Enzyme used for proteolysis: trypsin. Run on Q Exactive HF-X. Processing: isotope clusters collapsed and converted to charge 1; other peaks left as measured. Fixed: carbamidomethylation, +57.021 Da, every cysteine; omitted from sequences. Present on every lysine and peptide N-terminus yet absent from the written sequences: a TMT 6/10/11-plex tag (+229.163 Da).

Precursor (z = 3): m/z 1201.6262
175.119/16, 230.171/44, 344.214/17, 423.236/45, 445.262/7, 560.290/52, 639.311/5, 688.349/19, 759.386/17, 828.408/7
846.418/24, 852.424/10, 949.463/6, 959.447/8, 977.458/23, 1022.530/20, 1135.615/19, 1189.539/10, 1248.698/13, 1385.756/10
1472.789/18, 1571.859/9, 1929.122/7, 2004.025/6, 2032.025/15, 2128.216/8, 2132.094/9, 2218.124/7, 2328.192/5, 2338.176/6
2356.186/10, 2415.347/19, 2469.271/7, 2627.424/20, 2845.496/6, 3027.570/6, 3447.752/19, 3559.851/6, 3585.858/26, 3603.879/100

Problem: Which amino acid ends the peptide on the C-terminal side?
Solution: Residue: arginine (R).

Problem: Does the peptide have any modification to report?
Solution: None to report.

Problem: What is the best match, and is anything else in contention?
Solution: NTDQASMPDNTAAQKVSHLLGINVTDFTR
Posterior probability: 99%

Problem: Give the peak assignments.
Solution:
ion	m/z
y1	175.119
whole tag	230.171
b1	344.214
y3	423.236
b2	445.262
b3	560.290
y5	639.311
b4	688.349
b5	759.386
b6-18	828.408
b6	846.418
y7	852.424
a7	949.463
b7-18	959.447
b7	977.458
y9	1022.530
y10	1135.615
b9	1189.539
y11	1248.698
y12	1385.756
y13	1472.789
y14	1571.859
y15	1929.122
a15	2004.025
b15	2032.025
y17	2128.216
b17	2218.124
b18-17	2338.176

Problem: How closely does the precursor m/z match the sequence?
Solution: A theoretical m/z of 1201.6261 puts the error at +0.1 ppm.

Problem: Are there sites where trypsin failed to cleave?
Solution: The peptide has 1, after K15.